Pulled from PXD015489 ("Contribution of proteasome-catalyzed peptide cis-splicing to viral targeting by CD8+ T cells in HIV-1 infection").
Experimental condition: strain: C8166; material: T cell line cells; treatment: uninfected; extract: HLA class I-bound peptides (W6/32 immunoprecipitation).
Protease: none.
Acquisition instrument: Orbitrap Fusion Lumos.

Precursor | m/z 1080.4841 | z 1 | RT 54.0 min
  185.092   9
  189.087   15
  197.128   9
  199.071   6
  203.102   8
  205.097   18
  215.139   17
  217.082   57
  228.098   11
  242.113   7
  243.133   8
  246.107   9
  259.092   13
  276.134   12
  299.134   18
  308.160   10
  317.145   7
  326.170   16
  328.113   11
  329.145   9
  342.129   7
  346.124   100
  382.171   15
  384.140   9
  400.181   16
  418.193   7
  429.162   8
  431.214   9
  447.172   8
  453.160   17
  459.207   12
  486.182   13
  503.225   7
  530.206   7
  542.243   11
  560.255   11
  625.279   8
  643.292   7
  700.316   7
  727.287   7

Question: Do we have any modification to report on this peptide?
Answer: No, none.

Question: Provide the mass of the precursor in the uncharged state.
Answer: 1079.477 Da. Working: subtract the proton mass 1.00728 from the m/z, then multiply by 1.

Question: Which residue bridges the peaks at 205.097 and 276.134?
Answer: Gap of 71.037 observed, consistent with residue mass 71.037 for alanine (A).

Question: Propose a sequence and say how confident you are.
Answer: SEEITTGSAW
Probability correct: 99%

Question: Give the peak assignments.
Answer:
ion	m/z
y1	205.097
y2	276.134
b2	217.082
b3	346.124
b4	459.207
b5	560.255
y5-H2O	503.225
b5-H2O	542.243
b6-H2O	643.292
b7-H2O	700.316
a2	189.087
a4	431.214
internal-TT-H2O	185.092
internal-IT-H2O	197.128
internal-TT	203.102
internal-IT	215.139
internal-TGS-H2O	228.098
internal-EI	243.133
internal-TGS	246.107
internal-EE	259.092
internal-TGSA	317.145

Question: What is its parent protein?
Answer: Astrocytic phosphoprotein PEA-15 (PEA15, Q15121), residues 36 to 45.

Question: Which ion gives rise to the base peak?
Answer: Peak at m/z 346.124, assigned b3: the first 3 residues (SEE), charge 1+.

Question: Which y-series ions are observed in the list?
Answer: y1 and y2.

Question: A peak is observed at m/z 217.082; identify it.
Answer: m/z: 217.082 | Ion: b2 | Description: the first 2 residues (SE), charge 1+